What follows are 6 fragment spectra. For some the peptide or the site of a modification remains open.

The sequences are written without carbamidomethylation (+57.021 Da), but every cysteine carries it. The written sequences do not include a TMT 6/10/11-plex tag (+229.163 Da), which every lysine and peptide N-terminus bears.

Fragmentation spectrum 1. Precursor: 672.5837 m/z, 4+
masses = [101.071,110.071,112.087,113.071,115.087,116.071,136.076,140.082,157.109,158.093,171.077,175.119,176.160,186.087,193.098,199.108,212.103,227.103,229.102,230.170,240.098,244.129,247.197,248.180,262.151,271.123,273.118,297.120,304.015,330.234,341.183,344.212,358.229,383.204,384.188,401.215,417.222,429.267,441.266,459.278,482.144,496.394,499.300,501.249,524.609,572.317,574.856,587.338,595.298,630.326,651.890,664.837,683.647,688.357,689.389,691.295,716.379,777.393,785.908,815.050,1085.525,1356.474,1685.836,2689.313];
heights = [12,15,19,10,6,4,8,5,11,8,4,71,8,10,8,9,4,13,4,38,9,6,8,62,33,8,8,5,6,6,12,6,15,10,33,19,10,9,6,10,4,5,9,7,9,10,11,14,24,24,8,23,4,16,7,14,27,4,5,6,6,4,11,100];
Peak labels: no assignments
Best match: unassigned

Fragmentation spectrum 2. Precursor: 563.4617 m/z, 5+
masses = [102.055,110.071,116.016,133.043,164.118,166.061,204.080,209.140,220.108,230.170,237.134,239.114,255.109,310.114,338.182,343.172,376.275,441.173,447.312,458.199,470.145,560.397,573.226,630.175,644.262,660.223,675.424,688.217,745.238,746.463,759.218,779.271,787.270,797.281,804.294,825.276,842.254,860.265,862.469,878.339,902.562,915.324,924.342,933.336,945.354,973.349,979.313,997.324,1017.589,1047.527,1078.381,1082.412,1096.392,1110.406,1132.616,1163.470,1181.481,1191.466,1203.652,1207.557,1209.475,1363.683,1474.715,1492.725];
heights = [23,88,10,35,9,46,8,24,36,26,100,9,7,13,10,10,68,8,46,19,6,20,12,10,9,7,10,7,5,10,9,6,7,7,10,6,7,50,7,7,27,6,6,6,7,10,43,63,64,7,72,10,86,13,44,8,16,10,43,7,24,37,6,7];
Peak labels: no assignments
Best match: no reliable match

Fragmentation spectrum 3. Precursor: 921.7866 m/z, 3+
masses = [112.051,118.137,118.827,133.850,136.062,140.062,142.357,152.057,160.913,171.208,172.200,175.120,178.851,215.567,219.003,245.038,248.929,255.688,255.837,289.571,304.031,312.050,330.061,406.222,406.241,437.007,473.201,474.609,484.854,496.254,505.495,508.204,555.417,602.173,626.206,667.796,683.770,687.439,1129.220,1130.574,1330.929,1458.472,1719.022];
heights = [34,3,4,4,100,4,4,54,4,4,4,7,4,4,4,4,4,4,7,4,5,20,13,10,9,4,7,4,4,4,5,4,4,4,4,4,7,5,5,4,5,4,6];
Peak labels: no assignments
Best match: no peptide assigned

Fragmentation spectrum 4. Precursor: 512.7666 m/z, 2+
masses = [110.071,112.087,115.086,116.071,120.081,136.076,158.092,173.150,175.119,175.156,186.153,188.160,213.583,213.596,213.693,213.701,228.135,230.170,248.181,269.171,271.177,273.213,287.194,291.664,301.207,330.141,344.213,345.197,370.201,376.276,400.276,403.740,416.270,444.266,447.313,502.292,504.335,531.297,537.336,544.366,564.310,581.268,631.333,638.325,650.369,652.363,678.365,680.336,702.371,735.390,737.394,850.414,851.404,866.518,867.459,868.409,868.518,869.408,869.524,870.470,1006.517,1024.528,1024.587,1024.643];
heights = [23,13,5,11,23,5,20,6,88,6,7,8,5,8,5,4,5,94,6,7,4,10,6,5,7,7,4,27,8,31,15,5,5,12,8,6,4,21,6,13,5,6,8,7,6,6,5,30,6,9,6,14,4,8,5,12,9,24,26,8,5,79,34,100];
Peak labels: no assignments
Best match: no peptide assigned

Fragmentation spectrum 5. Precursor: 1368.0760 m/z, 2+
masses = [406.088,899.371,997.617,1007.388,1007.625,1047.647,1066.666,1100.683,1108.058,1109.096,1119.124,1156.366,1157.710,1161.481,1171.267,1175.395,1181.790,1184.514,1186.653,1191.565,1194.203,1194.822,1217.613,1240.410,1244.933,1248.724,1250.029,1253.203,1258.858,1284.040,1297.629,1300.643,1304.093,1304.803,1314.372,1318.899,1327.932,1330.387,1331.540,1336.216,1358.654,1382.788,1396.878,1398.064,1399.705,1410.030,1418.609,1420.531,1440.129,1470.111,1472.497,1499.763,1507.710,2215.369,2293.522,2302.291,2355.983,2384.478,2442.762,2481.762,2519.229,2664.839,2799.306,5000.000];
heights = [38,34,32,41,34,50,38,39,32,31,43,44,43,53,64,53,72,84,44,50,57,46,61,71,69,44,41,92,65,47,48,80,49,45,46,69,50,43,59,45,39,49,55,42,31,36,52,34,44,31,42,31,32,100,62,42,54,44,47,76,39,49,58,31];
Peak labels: no assignments
Best match: none found

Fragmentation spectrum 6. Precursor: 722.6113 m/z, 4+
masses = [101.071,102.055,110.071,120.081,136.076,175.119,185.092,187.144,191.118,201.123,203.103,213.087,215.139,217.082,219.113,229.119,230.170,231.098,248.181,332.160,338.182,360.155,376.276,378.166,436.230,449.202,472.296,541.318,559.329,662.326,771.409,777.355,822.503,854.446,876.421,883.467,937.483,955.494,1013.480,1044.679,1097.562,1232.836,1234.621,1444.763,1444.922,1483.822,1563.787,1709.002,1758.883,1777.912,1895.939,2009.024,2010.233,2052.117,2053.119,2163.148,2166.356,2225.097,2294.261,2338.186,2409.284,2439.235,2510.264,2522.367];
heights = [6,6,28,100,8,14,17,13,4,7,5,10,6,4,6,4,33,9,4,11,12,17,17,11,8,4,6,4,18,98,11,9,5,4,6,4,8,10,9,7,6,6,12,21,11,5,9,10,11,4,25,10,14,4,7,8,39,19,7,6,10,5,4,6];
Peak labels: no assignments
Best match: unknown

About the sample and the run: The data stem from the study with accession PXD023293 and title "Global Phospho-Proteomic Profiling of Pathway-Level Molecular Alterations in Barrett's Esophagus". Organism: Homo sapiens. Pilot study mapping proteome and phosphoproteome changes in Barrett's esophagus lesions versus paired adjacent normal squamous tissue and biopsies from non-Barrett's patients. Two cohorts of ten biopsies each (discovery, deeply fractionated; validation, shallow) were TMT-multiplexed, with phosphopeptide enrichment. The digestion used trypsin. Instrument of acquisition: Q Exactive HF-X. Multiply charged fragments may be listed at their singly charged m/z, since the data were charge-deconvoluted.